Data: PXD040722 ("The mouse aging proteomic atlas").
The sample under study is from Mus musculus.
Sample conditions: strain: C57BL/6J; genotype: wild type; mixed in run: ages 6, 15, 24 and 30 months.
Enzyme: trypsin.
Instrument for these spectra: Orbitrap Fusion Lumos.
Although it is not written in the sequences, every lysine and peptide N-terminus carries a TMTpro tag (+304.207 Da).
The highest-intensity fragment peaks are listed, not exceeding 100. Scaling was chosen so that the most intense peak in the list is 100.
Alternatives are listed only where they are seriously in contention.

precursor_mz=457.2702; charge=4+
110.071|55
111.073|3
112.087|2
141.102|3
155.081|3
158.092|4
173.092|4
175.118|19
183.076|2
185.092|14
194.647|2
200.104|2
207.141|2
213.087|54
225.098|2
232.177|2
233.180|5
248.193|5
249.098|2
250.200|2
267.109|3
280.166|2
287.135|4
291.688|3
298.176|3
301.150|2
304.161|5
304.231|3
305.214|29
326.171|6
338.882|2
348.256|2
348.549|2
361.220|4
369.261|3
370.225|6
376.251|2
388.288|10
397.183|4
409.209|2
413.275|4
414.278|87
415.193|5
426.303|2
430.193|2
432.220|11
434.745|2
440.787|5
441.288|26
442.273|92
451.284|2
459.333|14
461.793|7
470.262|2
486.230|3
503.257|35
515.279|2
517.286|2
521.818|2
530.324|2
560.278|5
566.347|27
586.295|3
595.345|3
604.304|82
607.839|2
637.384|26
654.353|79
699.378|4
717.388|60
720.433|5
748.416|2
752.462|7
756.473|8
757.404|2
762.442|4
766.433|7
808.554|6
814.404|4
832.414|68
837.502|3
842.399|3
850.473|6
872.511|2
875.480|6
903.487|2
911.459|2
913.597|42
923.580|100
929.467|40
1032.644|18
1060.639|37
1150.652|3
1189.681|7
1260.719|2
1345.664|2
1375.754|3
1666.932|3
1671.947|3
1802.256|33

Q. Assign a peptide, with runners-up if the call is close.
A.
1. KADHEADK [high, 99%]

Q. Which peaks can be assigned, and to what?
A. imm H at 110.071 | imm H iso1 at 111.073 | whole tag at 305.214 | b1++ at 369.261 | b4-H2O++ at 521.818 | y2+ at 566.347 | b5++ at 595.345 | y3+ at 637.384 | y4-H2O+ at 748.416 | y4+ at 766.433 | b2+ at 808.554 | y5+ at 903.487 | b3+ at 923.580 | a4+ at 1032.644 | b4+ at 1060.639 | b5+ at 1189.681 | b6+ at 1260.719 | b7+ at 1375.754

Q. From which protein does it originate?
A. Rho-associated protein kinase 2 (Rock2, P70336), residues 518 to 525.

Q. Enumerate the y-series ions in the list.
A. y2, y3, y4 and y5.

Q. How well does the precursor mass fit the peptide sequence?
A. Calc. m/z 457.2702, error +0.1 ppm.

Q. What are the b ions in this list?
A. b1, b2, b3, b4, b5, b6 and b7.